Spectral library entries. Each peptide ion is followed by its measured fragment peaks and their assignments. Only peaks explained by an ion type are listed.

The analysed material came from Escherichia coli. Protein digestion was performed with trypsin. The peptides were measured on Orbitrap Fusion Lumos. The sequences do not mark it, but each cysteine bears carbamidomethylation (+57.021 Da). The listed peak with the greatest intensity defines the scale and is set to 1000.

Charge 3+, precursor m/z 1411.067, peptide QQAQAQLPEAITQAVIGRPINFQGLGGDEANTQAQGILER
	175.119; 44 "y1"
	200.103; 90 "internal QA"
	239.114; 43 "b2-H2O"
	240.098; 108 "b2-NH3"
	257.124; 70 "b2"
	310.151; 50 "b3-H2O"
	311.135; 132 "b3-NH3"
	328.162; 142 "b3"
	399.199; 43 "internal QAQA"
	417.246; 25 "y3"
	438.210; 52 "b4-H2O"
	439.194; 184 "b4-NH3"
	456.220; 35 "b4"
	509.246; 35 "b5-H2O"
	510.231; 207 "b5-NH3"
	527.258; 69 "b5"
	587.351; 30 "y5"
	637.305; 56 "b6-H2O"
	638.289; 63 "b6-NH3"
	655.316; 29 "b6"
	750.390; 51 "b7-H2O"
	768.400; 60 "b7"
	786.447; 22 "y7"
	1129.597; 23 "y10"
	1200.633; 34 "y11"
	1271.145; 74 "y24++"
	1271.643; 142 "y24++ iso1"
	1327.686; 46 "y25++"
	1328.185; 83 "y25++ iso1"
	1329.677; 104 "y12"
	1377.221; 39 "y26++"
	1405.061; 63 "parent-H2O+++"
	1405.396; 239 "parent-NH3+++"
	1412.739; 29 "y27++"
	1527.293; 62 "y29++"
	1558.744; 30 "y15"
	1583.835; 27 "y30++"
	1584.338; 62 "y30++ iso1"
	1619.350; 39 "y31++"
	1619.855; 88 "y31++ iso1"
	1723.889; 63 "y33-NH3++"
	1732.399; 415 "y33++"
	1732.900; 1000 "y33++ iso1"
	1788.940; 62 "y34++"
	1789.439; 187 "y34++ iso1"
	1844.464; 23 "y35-NH3++"
	1852.969; 32 "y35++"
	1853.471; 106 "y35++ iso1"
	1888.486; 40 "y36++"
	1888.990; 125 "y36++ iso1"
ID confidence: 0.99

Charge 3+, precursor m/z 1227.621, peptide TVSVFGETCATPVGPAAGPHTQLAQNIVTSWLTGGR
	159.113; 57 "internal VS-CO"
	173.128; 339 "a2"
	175.119; 61 "y1"
	187.108; 46 "internal VS"
	201.123; 206 "b2"
	270.145; 333 "b3-H2O"
	288.155; 242 "b3"
	333.123; 73 "internal TCA"
	334.140; 55 "internal FGE"
	369.213; 216 "b4-H2O"
	390.209; 144 "y4"
	422.240; 49 "internal PVGPA"
	435.188; 70 "internal FGET"
	493.276; 68 "internal PVGPAA"
	503.294; 147 "y5"
	516.282; 56 "b5-H2O"
	689.373; 138 "y6"
	702.346; 56 "b7-H2O"
	776.405; 160 "y7"
	877.451; 324 "y8"
	976.520; 277 "y9"
	990.026; 70 "y18++"
	1018.537; 72 "y19++"
	1054.056; 70 "y20++"
	1089.603; 98 "y10"
	1138.100; 224 "y22++"
	1157.606; 64 "y23-H2O++"
	1158.101; 113 "y23-NH3++"
	1166.609; 642 "y23++"
	1203.647; 180 "y11"
	1216.144; 44 "y24++"
	1255.666; 79 "y25-H2O++"
	1256.163; 150 "y25-NH3++"
	1264.673; 1000 "y25++"
	1315.197; 268 "y26++"
	1331.704; 158 "y12"
	1350.714; 133 "y27++"
	1402.741; 262 "y13"
	1422.220; 49 "y28-NH3++"
	1430.729; 116 "y28++"
	1481.253; 116 "y29++"
	1481.756; 236 "y29++ iso1"
	1515.828; 160 "y14"
	1545.771; 46 "y30++"
	1565.782; 89 "y31-NH3++"
	1574.283; 109 "y31++"
	1574.783; 239 "y31++ iso1"
	1643.885; 127 "y15"
	1647.823; 90 "y32++"
	1744.931; 146 "y16"
	1979.045; 111 "y18"
ID confidence: 0.99

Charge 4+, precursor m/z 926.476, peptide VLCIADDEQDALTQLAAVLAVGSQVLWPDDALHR
	185.165; 137 "a2"
	213.160; 99 "b2"
	230.114; 128 "internal TQ"
	242.150; 59 "internal QL"
	244.093; 415 "internal QD"
	246.127; 78 "internal LC-CO"
	274.122; 74 "internal LC"
	343.198; 68 "internal LTQ"
	373.190; 262 "b3"
	486.275; 112 "b4"
	496.300; 115 "y4"
	557.311; 79 "b5"
	611.326; 112 "y5"
	672.340; 59 "b6"
	823.405; 1000 "y7"
	888.974; 70 "y16++"
	974.024; 86 "y18++"
	1009.485; 561 "y8"
	1009.549; 196 "y19++"
	1066.084; 62 "y20++"
	1122.568; 376 "y9"
	1159.494; 156 "b10"
	1180.633; 71 "y22++"
	1221.635; 162 "y10"
	1230.529; 170 "b11"
	1343.614; 91 "b12"
	1493.743; 326 "y13"
	1663.852; 88 "y15"
ID confidence: 0.99

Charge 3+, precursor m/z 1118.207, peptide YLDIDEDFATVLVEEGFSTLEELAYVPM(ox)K
	201.123; 32 "internal TV"
	213.160; 21 "internal VL"
	229.118; 46 "internal LD"
	230.150; 26 "y2-CH4SO"
	241.082; 38 "internal EE-H2O"
	243.134; 21 "internal LE"
	245.079; 21 "internal DE"
	245.096; 163 "internal PM(ox)"
	249.160; 82 "a2"
	259.092; 45 "internal EE"
	277.155; 49 "b2"
	294.149; 97 "y2"
	316.114; 35 "internal EEG"
	327.203; 221 "y3-CH4SO"
	342.202; 22 "internal LDI"
	360.104; 27 "internal DED"
	372.177; 36 "internal LEE"
	373.190; 39 "y3-H2O"
	391.201; 1000 "y3"
	392.183; 133 "b3"
	426.272; 58 "y4-CH4SO"
	473.188; 22 "internal DIDE"
	477.271; 29 "a4"
	490.269; 170 "y4"
	505.266; 23 "b4"
	620.293; 41 "b5"
	653.334; 68 "y5"
	660.372; 28 "y6-CH4SO"
	724.371; 65 "y6"
	749.335; 24 "b6"
	837.455; 30 "y7"
	864.364; 43 "b7"
	966.496; 31 "y8"
	1011.432; 36 "b8"
	1031.540; 24 "y9-CH4SO"
	1082.468; 44 "b9"
	1095.541; 48 "y9"
	1165.506; 78 "b10-H2O"
	1183.515; 33 "b10"
	1208.624; 22 "y10"
	1264.575; 68 "b11-H2O"
	1282.585; 44 "b11"
	1332.705; 21 "y12-CH4SO"
	1395.667; 25 "b12"
ID confidence: 0.99